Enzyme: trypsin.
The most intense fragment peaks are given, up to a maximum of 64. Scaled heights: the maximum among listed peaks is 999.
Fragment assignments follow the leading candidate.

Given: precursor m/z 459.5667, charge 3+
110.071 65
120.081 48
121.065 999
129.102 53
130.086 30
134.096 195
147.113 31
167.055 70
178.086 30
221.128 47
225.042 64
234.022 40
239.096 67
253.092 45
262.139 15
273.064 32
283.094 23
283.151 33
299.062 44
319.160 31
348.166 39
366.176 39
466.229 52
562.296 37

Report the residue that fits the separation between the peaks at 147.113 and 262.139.
Gap 115.026: aspartate (D), residue mass 115.027.

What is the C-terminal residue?
K (lysine).

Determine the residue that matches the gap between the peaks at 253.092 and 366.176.
The interval measures 113.084 and matches leucine or isoleucine (L/I), residue mass 113.084.

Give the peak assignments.
147.113 -> y1 +K | 262.139 -> y2 +D | 319.160 -> y3 +G | 466.229 -> y4 +F | 253.092 -> b2 +HD | 366.176 -> b3 +L | 129.102 -> y1-H2O | 130.086 -> y1-NH3 | 348.166 -> b3-H2O | 562.296 -> b5-H2O | 110.071 -> imm(H) | 120.081 -> imm(F)

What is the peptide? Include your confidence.
HDLLTM(ox)AIFGDK, probability 0.99

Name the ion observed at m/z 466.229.
The ion y4 gives the peak at m/z 466.229; it corresponds to the last 4 residues (FGDK), charge 1+.